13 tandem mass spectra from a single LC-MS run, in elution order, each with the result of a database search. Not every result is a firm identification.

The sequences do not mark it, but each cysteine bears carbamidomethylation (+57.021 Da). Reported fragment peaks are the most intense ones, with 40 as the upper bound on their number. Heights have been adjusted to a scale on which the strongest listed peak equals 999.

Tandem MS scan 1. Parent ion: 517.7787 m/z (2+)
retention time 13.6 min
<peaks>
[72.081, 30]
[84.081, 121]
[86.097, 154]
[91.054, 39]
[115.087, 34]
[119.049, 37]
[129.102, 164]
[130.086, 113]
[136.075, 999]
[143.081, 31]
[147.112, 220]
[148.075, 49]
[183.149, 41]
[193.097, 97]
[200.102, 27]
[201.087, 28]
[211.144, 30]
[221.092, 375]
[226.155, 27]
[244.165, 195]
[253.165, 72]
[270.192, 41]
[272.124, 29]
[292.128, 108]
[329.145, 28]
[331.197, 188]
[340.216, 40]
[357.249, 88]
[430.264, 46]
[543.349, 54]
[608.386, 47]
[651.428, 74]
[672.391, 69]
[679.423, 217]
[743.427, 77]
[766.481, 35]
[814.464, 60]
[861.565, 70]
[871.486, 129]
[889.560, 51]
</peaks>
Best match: YGAAEIVSPK
Assignment confidence: 0.99
Matched intensity: 79%
Peaks accounted for: 72.081 is V immonium; 84.081 is K-NH3 immonium; 86.097 is L/I immonium; 115.087 is internal-AA-CO; 129.102 is y1-H2O; 130.086 is y1-NH3; 136.075 is Y immonium; 143.081 is internal-AA; 147.112 is y1; 193.097 is a2; 200.102 is internal-GAA; 201.087 is internal-AE; 221.092 is b2; 226.155 is y2-H2O; 244.165 is y2; 272.124 is internal-AAE; 292.128 is b3; 329.145 is internal-GAAE; 331.197 is y3; 430.264 is y4; 543.349 is y5; 672.391 is y6; 743.427 is y7; 814.464 is y8; 871.486 is y9

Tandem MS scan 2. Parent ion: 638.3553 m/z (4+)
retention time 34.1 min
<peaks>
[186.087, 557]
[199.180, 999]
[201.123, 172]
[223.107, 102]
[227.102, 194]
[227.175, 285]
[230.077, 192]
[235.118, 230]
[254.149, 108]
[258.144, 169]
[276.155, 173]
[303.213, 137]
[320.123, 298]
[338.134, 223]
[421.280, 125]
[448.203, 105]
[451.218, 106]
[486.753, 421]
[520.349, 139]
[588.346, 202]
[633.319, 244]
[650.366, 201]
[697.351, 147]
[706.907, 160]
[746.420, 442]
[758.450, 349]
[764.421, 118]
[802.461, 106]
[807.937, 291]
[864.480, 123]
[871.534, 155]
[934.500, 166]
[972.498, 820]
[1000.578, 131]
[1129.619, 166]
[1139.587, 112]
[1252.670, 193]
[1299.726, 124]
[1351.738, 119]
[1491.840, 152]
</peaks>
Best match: IISSYIFPHPPLIVPEIGKGDEK via the M+1 peak
Assignment confidence: 0.90
Matched intensity: 59%
Peaks accounted for: 199.180 is a2; 201.123 is internal-IS; 227.102 is internal-PE; 227.175 is b2; 235.118 is internal-PH; 258.144 is y2-H2O; 276.155 is y2; 320.123 is internal-SSY-H2O; 338.134 is internal-SSY; 421.280 is internal-PPLI; 448.203 is y4; 451.218 is internal-ISSY; 486.753 is y9++; 520.349 is internal-PPLIV; 633.319 is y6; 746.420 is y14++; 972.498 is y9; 1252.670 is b11; 1491.840 is y14

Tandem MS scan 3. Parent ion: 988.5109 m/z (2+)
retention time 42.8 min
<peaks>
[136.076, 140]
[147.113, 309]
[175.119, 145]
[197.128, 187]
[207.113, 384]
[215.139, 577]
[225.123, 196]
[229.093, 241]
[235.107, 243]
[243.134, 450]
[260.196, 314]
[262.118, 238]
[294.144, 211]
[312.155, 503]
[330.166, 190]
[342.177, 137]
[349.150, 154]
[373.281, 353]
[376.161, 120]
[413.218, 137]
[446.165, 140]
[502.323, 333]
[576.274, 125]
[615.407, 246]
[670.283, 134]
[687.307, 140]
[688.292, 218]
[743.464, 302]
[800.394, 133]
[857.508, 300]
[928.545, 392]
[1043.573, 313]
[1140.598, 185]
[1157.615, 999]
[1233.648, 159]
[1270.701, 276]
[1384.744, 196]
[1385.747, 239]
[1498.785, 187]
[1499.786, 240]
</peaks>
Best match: ELSFNNINDANGALELLK via the M+1 peak
Assignment confidence: 0.99
Matched intensity: 87%
Peaks accounted for: 147.113 is y1; 207.113 is internal-SF-CO; 215.139 is a2; 225.123 is b2-H2O; 229.093 is internal-NN; 235.107 is internal-SF; 243.134 is b2; 260.196 is y2; 262.118 is internal-FN; 312.155 is b3-H2O; 330.166 is b3; 342.177 is internal-NNI; 349.150 is internal-SFN; 373.281 is y3; 376.161 is internal-FNN; 502.323 is y4; 615.407 is y5; 687.307 is b6-H2O; 688.292 is b6-NH3; 743.464 is y7; 800.394 is b7-H2O; 857.508 is y8; 928.545 is y9; 1043.573 is y10; 1140.598 is y11-NH3; 1157.615 is y11; 1270.701 is y12; 1384.744 is y13; 1385.747 is y13 isotope; 1498.785 is y14; 1499.786 is y14 isotope

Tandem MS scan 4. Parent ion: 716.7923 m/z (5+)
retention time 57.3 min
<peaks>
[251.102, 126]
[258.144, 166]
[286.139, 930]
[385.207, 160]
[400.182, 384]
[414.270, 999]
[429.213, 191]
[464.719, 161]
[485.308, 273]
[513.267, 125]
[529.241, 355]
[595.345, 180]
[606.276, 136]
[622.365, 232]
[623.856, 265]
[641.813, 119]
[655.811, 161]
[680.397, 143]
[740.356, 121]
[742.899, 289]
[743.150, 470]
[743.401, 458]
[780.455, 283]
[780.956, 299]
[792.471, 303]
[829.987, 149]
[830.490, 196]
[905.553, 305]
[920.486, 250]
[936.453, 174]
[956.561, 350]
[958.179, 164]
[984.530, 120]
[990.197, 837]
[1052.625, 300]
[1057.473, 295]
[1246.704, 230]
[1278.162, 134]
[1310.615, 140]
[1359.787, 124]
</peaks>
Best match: NLGDIVPIW[Dioxidation]FTHNEPGVVSLLGHFLGIHAPGIK
Assignment confidence: 0.35
Peaks accounted for: 286.139 is internal-LGD; 385.207 is internal-GDIV; 400.182 is b4; 414.270 is y4; 429.213 is internal-PIW[Dioxidation]; 485.308 is y5; 513.267 is b5; 595.345 is y11++; 622.365 is y6; 623.856 is y12++; 680.397 is y13++; 780.455 is y15++; 780.956 is y15++ isotope; 792.471 is y8; 829.987 is y16++; 830.490 is y16++ isotope; 905.553 is y9; 956.561 is y19++; 990.197 is y27+++; 1052.625 is y10; 1246.704 is y12; 1359.787 is y13

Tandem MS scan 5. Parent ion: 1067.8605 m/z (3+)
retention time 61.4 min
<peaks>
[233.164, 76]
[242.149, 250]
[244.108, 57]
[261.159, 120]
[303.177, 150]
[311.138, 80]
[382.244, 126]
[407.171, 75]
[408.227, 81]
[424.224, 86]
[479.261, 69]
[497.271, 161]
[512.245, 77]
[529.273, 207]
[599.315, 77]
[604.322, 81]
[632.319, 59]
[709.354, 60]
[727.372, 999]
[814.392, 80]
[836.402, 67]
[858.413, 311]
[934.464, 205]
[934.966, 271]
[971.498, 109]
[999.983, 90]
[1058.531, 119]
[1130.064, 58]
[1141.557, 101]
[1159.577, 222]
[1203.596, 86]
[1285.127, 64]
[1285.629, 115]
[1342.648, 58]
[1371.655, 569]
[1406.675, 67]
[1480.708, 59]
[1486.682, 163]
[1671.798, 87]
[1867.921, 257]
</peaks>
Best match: GALFGWYFLFMPVGKDPDTSLMPTPEQR via the M+1 peak
Assignment confidence: 0.99
Matched intensity: 93%
Peaks accounted for: 233.164 is internal-LF-CO; 242.149 is b3; 244.108 is internal-GW; 261.159 is internal-LF; 303.177 is y2; 311.138 is internal-YF; 382.244 is internal-PVGK; 407.171 is internal-GWY; 408.227 is internal-FLF; 424.224 is internal-YFL; 497.271 is internal-PVGKD; 512.245 is y4-NH3; 529.273 is y4; 604.322 is a6; 632.319 is b6; 727.372 is y6; 836.402 is y15++; 858.413 is y7; 934.464 is y17++; 934.966 is y17++ isotope; 971.498 is y8; 999.983 is y18++; 1058.531 is y9; 1130.064 is y20++; 1141.557 is y10-H2O; 1159.577 is y10; 1203.596 is y21++; 1285.127 is y22++; 1285.629 is y22++ isotope; 1371.655 is y12; 1406.675 is y24++; 1486.682 is y13; 1671.798 is y15; 1867.921 is y17

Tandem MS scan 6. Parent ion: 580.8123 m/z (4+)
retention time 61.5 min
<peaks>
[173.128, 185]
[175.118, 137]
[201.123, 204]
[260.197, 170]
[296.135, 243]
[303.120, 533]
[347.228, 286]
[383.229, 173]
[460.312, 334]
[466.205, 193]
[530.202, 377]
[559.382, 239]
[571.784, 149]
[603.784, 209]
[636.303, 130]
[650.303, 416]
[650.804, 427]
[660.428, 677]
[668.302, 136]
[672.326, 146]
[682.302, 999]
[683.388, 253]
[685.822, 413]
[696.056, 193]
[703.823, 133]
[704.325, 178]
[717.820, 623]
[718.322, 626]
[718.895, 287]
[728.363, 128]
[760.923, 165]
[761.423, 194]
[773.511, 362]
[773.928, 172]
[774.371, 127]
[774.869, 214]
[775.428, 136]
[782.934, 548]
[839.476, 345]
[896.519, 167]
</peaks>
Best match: SM[Oxidation]TGHLLGAAGAIEAIITVLSIK and a calcium ion in place of two protons (+37.947 Da), position not fixed by the fragments
Assignment confidence: 0.85
Other possibilities: SMTGH[Oxidation]LLGAAGAIEAIITVLSIK + a calcium ion in place of two protons (+37.947 Da) (site open) (confidence 0.05)
The site of the modification is ambiguous.
Peaks accounted for for the first candidate: 173.128 is internal-TV-CO; 201.123 is internal-TV; 260.197 is y2; 296.135 is internal-TGH; 347.228 is y3; 460.312 is y4; 466.205 is b5-CH4SO; 530.202 is b5; 559.382 is y5; 660.428 is y6; 682.302 is b14++; 683.388 is y13++; 696.056 is y21+++; 717.820 is b15++; 718.322 is b15++ isotope; 773.511 is y7; 773.928 is y16-H2O++; 782.934 is y16++; 839.476 is y17++

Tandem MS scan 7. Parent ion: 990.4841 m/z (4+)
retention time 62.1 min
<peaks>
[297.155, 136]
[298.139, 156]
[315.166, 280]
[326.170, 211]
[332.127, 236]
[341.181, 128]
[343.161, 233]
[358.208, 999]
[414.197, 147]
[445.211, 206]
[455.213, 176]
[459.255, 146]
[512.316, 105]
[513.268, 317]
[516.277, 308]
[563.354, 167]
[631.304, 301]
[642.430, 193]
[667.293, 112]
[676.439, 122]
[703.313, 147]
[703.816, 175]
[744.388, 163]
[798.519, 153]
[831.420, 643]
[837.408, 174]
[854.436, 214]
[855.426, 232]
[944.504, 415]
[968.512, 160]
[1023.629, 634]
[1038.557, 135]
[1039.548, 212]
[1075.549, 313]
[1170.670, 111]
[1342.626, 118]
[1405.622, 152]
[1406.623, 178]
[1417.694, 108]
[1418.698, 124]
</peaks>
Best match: AVENVNNIIAPEVEGM[Oxidation]NVFDQAAVDNLMISLDGTPNK via the M+1 peak
Assignment confidence: 0.25
Other possibilities: AVENVNN[Deamidated]IIAPEVEGM[Oxidation]NVFDQAAVDNLMISLDGTPNK (confidence 0.20); AVENVN[Deamidated]NIIAPEVEGM[Oxidation]NVFDQAAVDNLMISLDGTPNK (confidence 0.15); AVENVNNIIAPEVEGM[Oxidation]NVFDQ[Deamidated]AAVDNLMISLDGTPNK (confidence 0.10)
Peaks accounted for for the first candidate: 298.139 is internal-APE; 326.170 is internal-PEV; 341.181 is y3-NH3; 343.161 is internal-VEN; 358.208 is y3; 414.197 is b4; 455.213 is internal-PEVE; 459.255 is y4; 513.268 is b5; 516.277 is y5; 631.304 is y6; 744.388 is y7; 831.420 is y8; 837.408 is b8-NH3; 854.436 is b8; 944.504 is y9; 1038.557 is b10; 1075.549 is y10; 1417.694 is y13; 1418.698 is y13 isotope

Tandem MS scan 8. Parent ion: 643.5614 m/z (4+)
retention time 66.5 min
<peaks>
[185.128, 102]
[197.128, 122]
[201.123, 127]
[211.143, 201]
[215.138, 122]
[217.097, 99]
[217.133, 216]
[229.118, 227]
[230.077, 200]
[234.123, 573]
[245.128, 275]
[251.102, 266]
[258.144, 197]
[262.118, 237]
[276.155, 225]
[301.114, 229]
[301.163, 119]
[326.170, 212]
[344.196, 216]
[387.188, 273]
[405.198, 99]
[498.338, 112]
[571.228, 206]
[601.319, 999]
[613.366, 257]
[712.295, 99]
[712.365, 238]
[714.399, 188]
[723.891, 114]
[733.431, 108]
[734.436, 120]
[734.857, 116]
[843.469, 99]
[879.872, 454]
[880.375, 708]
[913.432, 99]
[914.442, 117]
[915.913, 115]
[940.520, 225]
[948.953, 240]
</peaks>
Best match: NFANDLALEDWLFGNVLPVEEK + a potassium ion in place of a proton (+37.956 Da) (site open)
Assignment confidence: 0.40
Peaks accounted for: 234.123 is a2; 258.144 is y2-H2O; 262.118 is b2; 276.155 is y2; 301.114 is internal-AND; 301.163 is y5++; 326.170 is internal-PVE; 387.188 is y3-H2O; 405.198 is y3; 601.319 is y5; 714.399 is y6; 948.953 is y16++

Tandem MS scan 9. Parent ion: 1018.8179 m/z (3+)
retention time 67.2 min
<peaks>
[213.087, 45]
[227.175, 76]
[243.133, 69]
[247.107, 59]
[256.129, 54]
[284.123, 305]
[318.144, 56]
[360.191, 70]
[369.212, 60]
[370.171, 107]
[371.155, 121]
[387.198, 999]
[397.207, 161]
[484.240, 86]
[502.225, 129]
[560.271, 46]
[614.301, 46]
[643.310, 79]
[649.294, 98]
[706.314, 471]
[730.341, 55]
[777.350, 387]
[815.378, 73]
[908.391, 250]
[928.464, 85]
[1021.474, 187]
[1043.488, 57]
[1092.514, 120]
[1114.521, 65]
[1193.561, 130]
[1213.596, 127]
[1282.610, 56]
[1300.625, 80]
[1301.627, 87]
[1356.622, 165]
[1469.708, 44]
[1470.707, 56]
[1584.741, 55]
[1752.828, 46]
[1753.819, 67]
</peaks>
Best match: ILEEEGSGIDAVSPGEIYTALMAGFDPDR via the M+2 peak
Assignment confidence: 0.99
Matched intensity: 89%
Peaks accounted for: 213.087 is internal-DP; 227.175 is b2; 243.133 is internal-LE; 284.123 is internal-PGE; 370.171 is y3-NH3; 371.155 is internal-SPGE; 387.198 is y3; 397.207 is internal-PGEI; 502.225 is y4; 560.271 is internal-PGEIY; 614.301 is b5; 649.294 is y5; 706.314 is y6; 777.350 is y7; 815.378 is b8; 908.391 is y8; 928.464 is b9; 1021.474 is y9; 1043.488 is b10; 1092.514 is y10; 1114.521 is b11; 1193.561 is y11; 1213.596 is b12; 1282.610 is b13-H2O; 1300.625 is b13; 1301.627 is b13 isotope; 1356.622 is y12; 1469.708 is y13; 1470.707 is y13 isotope; 1752.828 is y16; 1753.819 is y16 isotope

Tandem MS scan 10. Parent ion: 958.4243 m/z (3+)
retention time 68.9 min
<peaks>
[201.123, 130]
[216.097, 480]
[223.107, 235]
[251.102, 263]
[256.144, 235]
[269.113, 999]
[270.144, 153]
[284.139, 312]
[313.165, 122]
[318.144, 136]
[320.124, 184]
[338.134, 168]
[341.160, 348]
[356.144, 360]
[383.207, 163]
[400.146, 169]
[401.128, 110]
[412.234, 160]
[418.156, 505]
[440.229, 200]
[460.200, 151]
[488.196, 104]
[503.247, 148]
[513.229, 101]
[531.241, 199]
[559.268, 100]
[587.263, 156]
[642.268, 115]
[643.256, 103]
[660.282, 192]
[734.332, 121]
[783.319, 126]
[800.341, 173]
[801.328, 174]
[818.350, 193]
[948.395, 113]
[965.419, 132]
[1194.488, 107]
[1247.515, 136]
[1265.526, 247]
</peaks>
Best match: NTSDIESAFGDGAYATAFM[Oxidation]GPWVISSY
Assignment confidence: 0.80
Other possibilities: NTSDIESAFGDGAYATAFMGPW[Oxidation]VISSY (confidence 0.10)
The site of the modification is ambiguous.
Peaks accounted for for the first candidate: 201.123 is internal-IS; 216.097 is b2; 251.102 is y2-H2O; 256.144 is internal-PW-CO; 269.113 is y2; 284.139 is internal-PW; 320.124 is internal-FGD; 338.134 is y3-H2O; 341.160 is internal-GPW; 356.144 is y3; 383.207 is internal-PWV; 400.146 is b4-H2O; 401.128 is b4-NH3; 418.156 is b4; 440.229 is internal-GPWV; 488.196 is internal-M[Oxidation]GPW; 503.247 is a5; 513.229 is b5-H2O; 531.241 is b5; 642.268 is b6-H2O; 643.256 is b6-NH3; 660.282 is b6; 800.341 is b8-H2O; 801.328 is b8-NH3; 818.350 is b8; 948.395 is b9-NH3; 965.419 is b9; 1194.488 is b12; 1247.515 is b13-H2O; 1265.526 is b13

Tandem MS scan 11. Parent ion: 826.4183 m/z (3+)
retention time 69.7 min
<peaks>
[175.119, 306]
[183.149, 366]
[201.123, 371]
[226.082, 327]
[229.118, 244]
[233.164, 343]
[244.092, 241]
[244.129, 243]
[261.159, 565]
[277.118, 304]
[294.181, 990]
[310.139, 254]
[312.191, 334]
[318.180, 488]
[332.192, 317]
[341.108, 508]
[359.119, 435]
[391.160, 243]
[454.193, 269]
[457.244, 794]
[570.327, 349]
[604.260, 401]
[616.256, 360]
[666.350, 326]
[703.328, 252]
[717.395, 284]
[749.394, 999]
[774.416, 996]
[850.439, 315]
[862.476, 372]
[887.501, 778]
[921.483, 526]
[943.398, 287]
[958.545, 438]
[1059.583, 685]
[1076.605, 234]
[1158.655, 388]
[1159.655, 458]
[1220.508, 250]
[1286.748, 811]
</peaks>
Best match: ENN[Deamidated]LGSPTEFEVVTAIGFLYFK via the M+1 peak
Assignment confidence: 0.90
Matched intensity: 66%
Peaks accounted for: 201.123 is internal-VT; 226.082 is b2-H2O; 229.118 is internal-N[Deamidated]L; 233.164 is internal-FL-CO; 244.092 is b2; 261.159 is internal-FL; 277.118 is internal-EF; 294.181 is y2; 318.180 is internal-IGF; 341.108 is b3-H2O; 359.119 is b3; 454.193 is b4-H2O; 457.244 is y3; 570.327 is y4; 604.260 is internal-PTEFE; 616.256 is b6; 703.328 is internal-PTEFEV; 717.395 is y5; 774.416 is y6; 887.501 is y7; 943.398 is b9; 958.545 is y8; 1059.583 is y9; 1158.655 is y10; 1159.655 is y10 isotope

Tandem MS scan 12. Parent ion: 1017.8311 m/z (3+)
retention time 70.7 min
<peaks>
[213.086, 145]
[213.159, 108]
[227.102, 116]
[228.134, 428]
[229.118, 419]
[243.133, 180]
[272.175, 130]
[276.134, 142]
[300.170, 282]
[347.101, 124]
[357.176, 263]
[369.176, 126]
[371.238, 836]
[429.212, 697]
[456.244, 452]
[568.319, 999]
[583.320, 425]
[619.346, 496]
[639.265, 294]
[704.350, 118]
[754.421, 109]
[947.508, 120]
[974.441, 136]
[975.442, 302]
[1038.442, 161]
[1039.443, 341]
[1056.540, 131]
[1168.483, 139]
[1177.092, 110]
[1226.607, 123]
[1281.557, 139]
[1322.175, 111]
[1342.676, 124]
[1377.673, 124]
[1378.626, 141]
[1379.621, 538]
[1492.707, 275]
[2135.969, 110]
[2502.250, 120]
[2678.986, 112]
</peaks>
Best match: INLDILENMGVETVEVLEGNDLTDM[Oxidation]EK via the M+2 peak
Assignment confidence: 0.55
Peaks accounted for: 228.134 is b2; 456.244 is b4; 639.265 is y5; 974.441 is y9-CH4SO; 975.442 is y9-CH4SO isotope; 1038.442 is y9; 1039.443 is y9 isotope; 1056.540 is b9

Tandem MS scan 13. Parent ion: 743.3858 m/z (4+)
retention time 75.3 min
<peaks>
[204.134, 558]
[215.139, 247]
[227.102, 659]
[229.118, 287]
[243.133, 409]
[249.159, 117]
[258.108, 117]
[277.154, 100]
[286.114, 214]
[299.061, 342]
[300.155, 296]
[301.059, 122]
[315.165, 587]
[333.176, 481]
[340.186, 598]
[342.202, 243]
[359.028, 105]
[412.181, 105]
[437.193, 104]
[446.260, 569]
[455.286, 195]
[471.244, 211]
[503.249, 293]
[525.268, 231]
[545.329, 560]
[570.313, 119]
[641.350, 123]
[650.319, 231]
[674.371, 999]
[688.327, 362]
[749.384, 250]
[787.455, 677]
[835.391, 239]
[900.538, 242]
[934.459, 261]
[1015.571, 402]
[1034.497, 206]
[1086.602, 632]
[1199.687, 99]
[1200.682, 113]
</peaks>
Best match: NAPEIYFVGNNISSTYIADLLEVIEGK via the M+1 peak
Assignment confidence: 0.95
Matched intensity: 90%
Peaks accounted for: 204.134 is y2; 215.139 is internal-EI-CO; 227.102 is internal-PE; 229.118 is internal-DL; 243.133 is internal-EI; 249.159 is internal-IY-CO; 277.154 is internal-IY; 286.114 is internal-GNN; 300.155 is internal-IAD; 315.165 is y3-H2O; 333.176 is y3; 340.186 is internal-PEI; 342.202 is internal-DLL; 412.181 is b4; 446.260 is y4; 455.286 is internal-LLEV; 471.244 is internal-DLLE; 503.249 is internal-PEIY; 525.268 is b5; 545.329 is y5; 650.319 is internal-PEIYF; 674.371 is y6; 688.327 is b6; 749.384 is internal-PEIYFV; 787.455 is y7; 835.391 is b7; 900.538 is y8; 934.459 is b8; 1015.571 is y9; 1086.602 is y10; 1199.687 is y11; 1200.682 is y11 isotope

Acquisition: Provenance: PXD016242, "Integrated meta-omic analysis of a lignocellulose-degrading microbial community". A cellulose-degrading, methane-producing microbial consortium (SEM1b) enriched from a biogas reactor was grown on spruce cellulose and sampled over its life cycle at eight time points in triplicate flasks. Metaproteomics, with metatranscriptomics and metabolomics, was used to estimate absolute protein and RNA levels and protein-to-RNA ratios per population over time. The sample: organism: SEM1b microbial consortium (Ruminiclostridium thermocellum, Coprothermobacter proteolyticus, Methanothermobacter thermautotrophicus and others); material: cells from culture; medium: spruce cellulose medium; time: 18 h. Cleaved with trypsin. These are HCD spectra acquired on Q Exactive.